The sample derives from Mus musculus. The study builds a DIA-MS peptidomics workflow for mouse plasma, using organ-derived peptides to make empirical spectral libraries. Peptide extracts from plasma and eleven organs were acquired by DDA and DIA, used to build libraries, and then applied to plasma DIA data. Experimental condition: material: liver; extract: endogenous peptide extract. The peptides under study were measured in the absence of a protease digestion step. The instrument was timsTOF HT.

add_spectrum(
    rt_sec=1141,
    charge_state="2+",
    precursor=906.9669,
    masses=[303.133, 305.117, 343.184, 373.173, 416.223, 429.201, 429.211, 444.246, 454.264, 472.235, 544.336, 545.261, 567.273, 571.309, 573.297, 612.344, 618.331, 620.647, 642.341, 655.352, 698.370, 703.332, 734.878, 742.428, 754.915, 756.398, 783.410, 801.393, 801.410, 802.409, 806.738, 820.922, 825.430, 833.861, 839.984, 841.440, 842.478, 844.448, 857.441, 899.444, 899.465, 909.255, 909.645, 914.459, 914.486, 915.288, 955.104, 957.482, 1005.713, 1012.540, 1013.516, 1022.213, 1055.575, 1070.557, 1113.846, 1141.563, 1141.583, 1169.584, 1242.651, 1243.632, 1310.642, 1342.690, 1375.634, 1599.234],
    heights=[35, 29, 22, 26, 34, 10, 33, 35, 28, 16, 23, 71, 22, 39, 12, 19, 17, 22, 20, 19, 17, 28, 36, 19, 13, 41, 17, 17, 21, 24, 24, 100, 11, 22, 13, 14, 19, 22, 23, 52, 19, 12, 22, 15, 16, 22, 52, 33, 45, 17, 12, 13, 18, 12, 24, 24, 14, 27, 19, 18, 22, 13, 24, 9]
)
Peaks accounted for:
545.261 → y5+
802.409 → y7+ +KE
899.444 → y8+ +P
1012.540 → y9+ +I
1141.583 → y10+ +E
756.398 → y14++
373.173 → b4+
472.235 → b5+ +V
571.309 → b6+ +V
801.393 → b8+ +TE
914.486 → b9+ +I
820.922 → b15++
444.246 → a5+
Leading candidate: TAEAVVTEIPKEEKDPG
Confidence: 99%
Modifications: none
Monoisotopic mass: 1811.9153 Da
Mass error: +2.2 ppm
Protein match: 60 kDa heat shock protein, mitochondrial (Hspd1, P63038)
Species: Mus musculus
Order not shown by the fragments: T1-E3, K11-E12, E13-D15, P16-G17